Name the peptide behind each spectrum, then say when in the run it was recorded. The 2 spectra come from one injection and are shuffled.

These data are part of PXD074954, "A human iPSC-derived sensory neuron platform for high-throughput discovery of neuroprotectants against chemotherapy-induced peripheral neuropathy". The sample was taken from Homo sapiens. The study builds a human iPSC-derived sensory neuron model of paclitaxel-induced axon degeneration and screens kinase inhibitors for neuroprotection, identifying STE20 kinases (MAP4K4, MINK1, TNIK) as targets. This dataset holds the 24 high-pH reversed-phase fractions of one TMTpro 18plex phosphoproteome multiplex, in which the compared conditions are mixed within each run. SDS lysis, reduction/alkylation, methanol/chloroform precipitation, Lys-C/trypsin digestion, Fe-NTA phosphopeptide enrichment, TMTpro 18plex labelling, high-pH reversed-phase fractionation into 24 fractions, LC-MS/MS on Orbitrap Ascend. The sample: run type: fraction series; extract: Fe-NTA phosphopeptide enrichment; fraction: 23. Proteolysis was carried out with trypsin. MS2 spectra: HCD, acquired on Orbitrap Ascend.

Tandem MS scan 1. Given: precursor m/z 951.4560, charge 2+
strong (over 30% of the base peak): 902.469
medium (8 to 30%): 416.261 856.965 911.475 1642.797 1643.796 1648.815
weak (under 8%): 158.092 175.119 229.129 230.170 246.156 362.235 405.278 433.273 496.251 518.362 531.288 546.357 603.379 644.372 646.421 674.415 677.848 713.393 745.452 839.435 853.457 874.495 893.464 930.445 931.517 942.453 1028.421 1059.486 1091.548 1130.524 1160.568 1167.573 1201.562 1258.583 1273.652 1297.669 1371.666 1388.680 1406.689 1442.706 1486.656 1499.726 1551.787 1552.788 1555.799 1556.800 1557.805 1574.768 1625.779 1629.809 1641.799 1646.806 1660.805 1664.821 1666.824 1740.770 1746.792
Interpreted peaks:
- 158.092: y1-NH3
- 175.119: y1
- 229.129: y2-NH3
- 246.156: y2
- 362.235: b1
- 405.278: a2
- 416.261: y4
- 433.273: b2
- 518.362: a3
- 531.288: y5
- 546.357: b3
- 603.379: b4
- 644.372: y6
- 646.421: a5
- 674.415: b5
- 713.393: y7-H3PO4
- 745.452: b6
- 874.495: b7
- 902.469: parent-H3PO4++
- 930.445: y9-H3PO4
- 931.517: b8
- 942.453: parent-H2O++
- 1028.421: y9
- 1059.486: y10-H3PO4
- 1091.548: b9
- 1130.524: y11-H3PO4
- 1160.568: b10-H3PO4
- 1201.562: y12-H3PO4
- 1258.583: y13-H3PO4
- 1273.652: b11-H3PO4
- 1371.666: y14-H3PO4
- 1388.680: b12-H3PO4
- 1442.706: y15-H3PO4
- 1486.656: b12
- 1629.809: b15-H3PO4
Likeliest peptide: [TMTpro]-GALGAAEGC[Carbamidomethyl]S[Phospho]LDGLAR
Estimated probability: 0.99
RT (min): 48.5

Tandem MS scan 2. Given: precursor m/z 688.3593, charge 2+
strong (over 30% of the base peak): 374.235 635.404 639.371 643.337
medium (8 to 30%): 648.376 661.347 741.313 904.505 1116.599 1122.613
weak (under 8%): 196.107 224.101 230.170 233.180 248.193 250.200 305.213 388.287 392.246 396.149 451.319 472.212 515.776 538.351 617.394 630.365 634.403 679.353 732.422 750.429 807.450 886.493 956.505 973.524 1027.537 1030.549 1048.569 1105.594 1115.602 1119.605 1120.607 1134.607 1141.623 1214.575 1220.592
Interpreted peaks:
- 305.213: cleaved tag
- 451.319: y1
- 472.212: b1
- 538.351: y2
- 617.394: y3-H2O
- 635.404: y3
- 639.371: parent-H3PO4++
- 643.337: b4-H3PO4
- 679.353: parent-H2O++
- 732.422: y4-H2O
- 741.313: b4
- 750.429: y4
- 807.450: y5
- 886.493: y6-H2O
- 904.505: y6
Likeliest peptide: [TMTpro]-S[Phospho]PGDPSK[TMTpro]
Estimated probability: 0.99
RT (min): 31.2